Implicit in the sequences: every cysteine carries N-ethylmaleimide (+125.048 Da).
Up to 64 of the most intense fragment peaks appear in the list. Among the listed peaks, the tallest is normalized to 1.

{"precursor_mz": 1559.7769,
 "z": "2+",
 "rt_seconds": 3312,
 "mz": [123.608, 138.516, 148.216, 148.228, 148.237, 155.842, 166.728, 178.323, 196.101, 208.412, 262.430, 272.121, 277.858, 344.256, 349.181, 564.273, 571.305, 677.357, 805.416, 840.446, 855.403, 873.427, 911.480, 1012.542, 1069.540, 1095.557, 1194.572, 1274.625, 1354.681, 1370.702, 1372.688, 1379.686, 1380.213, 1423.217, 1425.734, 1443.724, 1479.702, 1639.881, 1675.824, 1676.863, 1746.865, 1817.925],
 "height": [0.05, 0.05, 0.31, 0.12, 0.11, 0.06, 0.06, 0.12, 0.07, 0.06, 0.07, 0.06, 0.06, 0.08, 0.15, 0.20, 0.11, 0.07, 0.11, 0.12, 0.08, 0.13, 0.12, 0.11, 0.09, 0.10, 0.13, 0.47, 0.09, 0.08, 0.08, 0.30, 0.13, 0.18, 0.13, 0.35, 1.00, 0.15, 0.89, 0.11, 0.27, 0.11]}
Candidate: SSVSPLPATATTSTAAPVPSTSQSSQLSQSSR, probability 0.90
Formula: C128H216N38O52
Theoretical neutral mass: 3117.5426 Da
Bonds covered: 15 of 31
Stretches of unproven order: S1-V3, P5-L6, P7-T9, T12-T14, P17-V18, P19-T21, S22-S25, S28-Q29, S30-R32
Peak identities: {"y3": 349.181, "y5": 564.273, "b6": 571.305, "y6": 677.357, "y7": 805.416, "b9": 840.446, "b10": 911.480, "b11": 1012.542, "b12-H2O": 1095.557, "y11": 1194.572, "y26(2+)": 1274.625, "b15-H2O": 1354.681, "y28-H2O(2+)": 1370.702, "b15": 1372.688, "y28(2+)": 1379.686, "y29(2+)": 1423.217, "b16-H2O": 1425.734, "b16": 1443.724, "y14": 1479.702, "b18": 1639.881, "y16": 1675.824, "y17": 1746.865, "y18": 1817.925}

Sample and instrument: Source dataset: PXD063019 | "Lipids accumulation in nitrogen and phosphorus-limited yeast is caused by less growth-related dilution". The study covers Yarrowia lipolytica and Rhodotorula toruloides. Sample conditions: strain: IFO0880; material: cells; method: label-free data-dependent acquisition, Orbitrap Fusion Lumos. Peptides were produced with trypsin as the protease. These are HCD spectra.